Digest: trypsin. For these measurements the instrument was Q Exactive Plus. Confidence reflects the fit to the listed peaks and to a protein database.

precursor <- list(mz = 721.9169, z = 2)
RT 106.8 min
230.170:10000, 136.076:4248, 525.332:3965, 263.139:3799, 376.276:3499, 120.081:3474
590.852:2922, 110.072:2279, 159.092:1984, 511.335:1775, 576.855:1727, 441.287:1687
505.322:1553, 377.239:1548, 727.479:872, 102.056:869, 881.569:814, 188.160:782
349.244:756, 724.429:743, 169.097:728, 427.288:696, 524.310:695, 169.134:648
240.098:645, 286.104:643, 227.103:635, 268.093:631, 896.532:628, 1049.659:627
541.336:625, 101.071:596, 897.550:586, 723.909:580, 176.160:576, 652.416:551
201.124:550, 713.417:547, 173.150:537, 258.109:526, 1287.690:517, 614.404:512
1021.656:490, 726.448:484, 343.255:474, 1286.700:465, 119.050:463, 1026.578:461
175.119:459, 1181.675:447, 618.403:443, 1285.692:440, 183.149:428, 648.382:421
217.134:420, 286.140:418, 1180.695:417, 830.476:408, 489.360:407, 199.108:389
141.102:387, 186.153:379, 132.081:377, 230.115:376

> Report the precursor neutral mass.
(m/z − 1.00728) × 2 = 1441.819 Da.

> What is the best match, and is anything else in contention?
(tmt)-FFK(tmt)PAMPF (confidence 0.90)

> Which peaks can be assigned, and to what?
immonium F: 120.081
intact tag: 230.170
y2: 263.139
a1: 349.244
b1: 377.239
b2: 524.310
b5++: 525.332
b6++: 590.852
b3: 881.569
a5: 1021.656
b5: 1049.659
b6: 1180.695